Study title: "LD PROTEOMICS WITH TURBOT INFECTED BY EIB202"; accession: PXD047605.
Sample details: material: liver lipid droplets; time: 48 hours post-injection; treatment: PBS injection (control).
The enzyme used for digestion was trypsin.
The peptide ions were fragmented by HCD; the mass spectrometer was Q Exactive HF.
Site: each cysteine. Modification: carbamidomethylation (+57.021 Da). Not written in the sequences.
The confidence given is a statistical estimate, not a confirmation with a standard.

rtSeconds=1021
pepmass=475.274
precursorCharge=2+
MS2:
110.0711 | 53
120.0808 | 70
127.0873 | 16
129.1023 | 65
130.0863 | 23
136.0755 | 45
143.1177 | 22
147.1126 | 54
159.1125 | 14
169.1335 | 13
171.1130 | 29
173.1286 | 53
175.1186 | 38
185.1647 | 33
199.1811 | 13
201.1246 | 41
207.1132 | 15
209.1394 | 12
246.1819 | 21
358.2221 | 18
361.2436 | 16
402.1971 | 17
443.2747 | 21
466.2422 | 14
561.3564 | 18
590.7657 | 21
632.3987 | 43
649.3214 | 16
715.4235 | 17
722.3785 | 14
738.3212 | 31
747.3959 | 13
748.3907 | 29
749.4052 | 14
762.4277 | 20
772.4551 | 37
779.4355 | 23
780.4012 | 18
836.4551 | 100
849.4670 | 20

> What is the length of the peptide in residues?
It has 9 residues.

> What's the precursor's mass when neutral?
With 1.00728 as the proton mass, (m/z − 1.00728) × 2 = 948.533 Da.

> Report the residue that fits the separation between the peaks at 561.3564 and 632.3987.
With a residue mass of 71.0371, alanine (A) matches the gap of 71.0423.

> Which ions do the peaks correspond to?
147.1126,y1
361.2436,y3
561.3564,y5
632.3987,y6
779.4355,y7
836.4551,y8
171.1130,b2
129.1023,y1-H2O
130.0863,y1-NH3
772.4551,y8-CH4SO
143.1177,a2
443.2747,precursor-CH4SO(2+)

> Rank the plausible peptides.
* IGM[Oxidation]ATVTLK: 99%

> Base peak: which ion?
Ion: y8. m/z: 836.4551. Corresponds to the last 8 residues (GMATVTLK), charge 1+.

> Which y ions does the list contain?
y1, y3, y5, y6, y7 and y8.

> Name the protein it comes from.
long-chain-fatty-acid--CoA ligase (zgc:101540, A0A8D3CS82), residues 626 to 634 (shared; other genes: 1).

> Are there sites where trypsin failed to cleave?
It has none.